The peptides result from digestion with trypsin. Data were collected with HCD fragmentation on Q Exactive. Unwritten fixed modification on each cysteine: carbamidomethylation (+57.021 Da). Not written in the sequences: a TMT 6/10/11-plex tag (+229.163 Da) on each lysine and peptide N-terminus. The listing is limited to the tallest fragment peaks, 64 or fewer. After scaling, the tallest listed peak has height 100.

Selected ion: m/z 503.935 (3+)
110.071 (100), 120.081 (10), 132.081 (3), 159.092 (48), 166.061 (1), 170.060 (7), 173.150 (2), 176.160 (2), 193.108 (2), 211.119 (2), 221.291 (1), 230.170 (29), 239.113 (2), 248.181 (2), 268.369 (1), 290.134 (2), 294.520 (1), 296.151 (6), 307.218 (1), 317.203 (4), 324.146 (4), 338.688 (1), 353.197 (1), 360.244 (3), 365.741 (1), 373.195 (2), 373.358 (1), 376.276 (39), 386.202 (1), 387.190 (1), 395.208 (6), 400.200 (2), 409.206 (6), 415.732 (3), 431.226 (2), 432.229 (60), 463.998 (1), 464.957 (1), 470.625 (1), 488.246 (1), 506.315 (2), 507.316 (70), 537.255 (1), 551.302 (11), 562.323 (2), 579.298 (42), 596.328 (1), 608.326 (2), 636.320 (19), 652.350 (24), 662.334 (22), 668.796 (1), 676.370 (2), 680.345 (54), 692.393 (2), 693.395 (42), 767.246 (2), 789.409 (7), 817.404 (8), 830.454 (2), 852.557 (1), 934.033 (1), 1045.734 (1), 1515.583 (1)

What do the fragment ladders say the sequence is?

Precursor m/z = 503.935, charge = 3+, neutral mass = 1508.783 Da.

y series read C-terminus first; origin at water plus a proton (19.018):
y1 376.276: +357.258 = K(+229.16)
y2 507.316: +131.040 = M
y3 693.395: +186.079 = W
y4 830.454: +137.059 = H
Going from the last y ion to the whole peptide (MH+): 679.34 = a stretch that the mass alone does not identify

b ladder as read from the N-terminus, with a proton (1.007) as the base:
b1 317.203: +316.196 = S with the terminal +229.16
b2 432.229: +115.026 = D
b3 579.298: +147.069 = F
b4 680.345: +101.047 = T
b5 817.404: +137.059 = H
Delta (MH+ - H2O - last b): 674.38 = a stretch that the mass alone does not identify

SDFTHWMK, calculated mass 1508.785 Da, is the peptide that was matched.

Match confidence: very high
Identified fragments: y1 (376.276), y2 (507.316), y3 (693.395), y4 (830.454), y4++ (415.732), b1 (317.203), b2 (432.229), b3 (579.298), b4 (680.345), b5 (817.404), b5++ (409.206), y3-NH3 (676.370), y3-NH3++ (338.688), b4-H2O (662.334), b5-H2O++ (400.200), a3 (551.302), a4 (652.350), a5 (789.409), internal-TH-CO (211.119), internal-TH (239.113), internal-HW-CO (296.151), internal-HW (324.146), imm. H (110.071), imm. F (120.081), imm. W (159.092), tag ion (230.170)